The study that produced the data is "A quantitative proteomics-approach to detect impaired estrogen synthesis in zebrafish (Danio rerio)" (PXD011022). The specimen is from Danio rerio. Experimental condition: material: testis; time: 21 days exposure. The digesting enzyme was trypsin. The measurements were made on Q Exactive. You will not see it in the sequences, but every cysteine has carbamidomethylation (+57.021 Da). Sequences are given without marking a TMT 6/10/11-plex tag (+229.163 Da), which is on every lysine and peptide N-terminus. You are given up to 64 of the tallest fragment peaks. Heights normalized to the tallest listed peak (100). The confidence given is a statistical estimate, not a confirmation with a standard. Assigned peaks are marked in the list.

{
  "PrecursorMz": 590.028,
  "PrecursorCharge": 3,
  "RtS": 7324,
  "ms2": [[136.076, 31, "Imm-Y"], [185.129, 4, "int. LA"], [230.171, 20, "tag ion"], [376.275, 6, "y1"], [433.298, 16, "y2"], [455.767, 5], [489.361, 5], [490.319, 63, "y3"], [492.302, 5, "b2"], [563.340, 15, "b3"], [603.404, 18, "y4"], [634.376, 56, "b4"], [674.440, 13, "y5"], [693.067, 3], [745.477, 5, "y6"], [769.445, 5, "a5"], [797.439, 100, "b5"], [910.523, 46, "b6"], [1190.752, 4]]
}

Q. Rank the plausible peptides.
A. YVAAYLLAALGGK (confidence 99%)

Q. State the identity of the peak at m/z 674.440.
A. The ion y5 accounts for m/z 674.440: the last 5 residues (ALGGK), charge 1+.

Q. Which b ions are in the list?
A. b2, b3, b4, b5 and b6.

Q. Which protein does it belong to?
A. Large ribosomal subunit protein P2 (rplp2b, A7E2K4), residues 3 to 15.

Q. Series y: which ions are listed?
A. y1, y2, y3, y4, y5 and y6.